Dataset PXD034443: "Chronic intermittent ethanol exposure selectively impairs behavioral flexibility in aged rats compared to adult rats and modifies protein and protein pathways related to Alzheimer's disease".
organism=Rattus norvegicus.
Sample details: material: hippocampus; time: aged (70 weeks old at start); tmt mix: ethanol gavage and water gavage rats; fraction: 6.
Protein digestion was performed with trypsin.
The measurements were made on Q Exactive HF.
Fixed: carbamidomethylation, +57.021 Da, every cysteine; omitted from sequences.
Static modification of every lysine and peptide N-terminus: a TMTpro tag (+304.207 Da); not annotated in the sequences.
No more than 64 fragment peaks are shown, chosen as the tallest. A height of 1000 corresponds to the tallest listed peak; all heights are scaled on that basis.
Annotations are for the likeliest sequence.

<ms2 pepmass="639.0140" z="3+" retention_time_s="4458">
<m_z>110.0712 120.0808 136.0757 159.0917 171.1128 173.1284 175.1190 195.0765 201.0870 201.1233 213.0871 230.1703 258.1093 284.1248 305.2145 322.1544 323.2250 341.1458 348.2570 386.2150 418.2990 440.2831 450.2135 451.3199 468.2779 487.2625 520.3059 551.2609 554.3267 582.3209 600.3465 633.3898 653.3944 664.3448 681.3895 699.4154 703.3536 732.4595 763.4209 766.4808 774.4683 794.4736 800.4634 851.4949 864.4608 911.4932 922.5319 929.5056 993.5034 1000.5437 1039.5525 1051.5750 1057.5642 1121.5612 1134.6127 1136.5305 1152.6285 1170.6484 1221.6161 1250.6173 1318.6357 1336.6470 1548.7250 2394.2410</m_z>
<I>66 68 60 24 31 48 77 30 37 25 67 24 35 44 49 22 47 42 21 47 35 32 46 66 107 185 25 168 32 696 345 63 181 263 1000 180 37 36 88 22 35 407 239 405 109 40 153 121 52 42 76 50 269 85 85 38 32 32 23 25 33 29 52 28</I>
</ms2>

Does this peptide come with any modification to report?
Yes, as follows: oxidation on M13.

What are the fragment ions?
681.3895 [b3], 582.3209 [b2], 794.4736 [b4], 851.4949 [b5], 600.3465 [y5-CH4SO], 1057.5642 [y10-CH4SO], 664.3448 [y5], 800.4634 [y7-CH4SO], 487.2625 [y4-CH4SO], 653.3944 [a3], 699.4154 [y6-CH4SO], 551.2609 [y4], 922.5319 [b6], 929.5056 [y8-CH4SO], 864.4608 [y7], 468.2779 [b1], 763.4209 [y6], 1121.5612 [y10], 1134.6127 [b8-H2O], 175.1190 [y1], 136.0757 [immonium Y], 993.5034 [y8], 1051.5750 [b7], 305.2145 [whole tag], 173.1284 [int(TV-CO)], 386.2150 [y3-CH4SO], 450.2135 [y3], 1000.5437 [y9-CH4SO], 201.0870 [int(AE)], 258.1093 [int(GAE)], 1170.6484 [y11-CH4SO], 1152.6285 [b8], 554.3267 [a2], 440.2831 [a1], 171.1128 [int(LG)], 201.1233 [int(TV)], 766.4808 [a4], 322.1544 [y2]

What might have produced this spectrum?
YNVLGAETVLTQM[Oxidation]R
ID confidence: 99%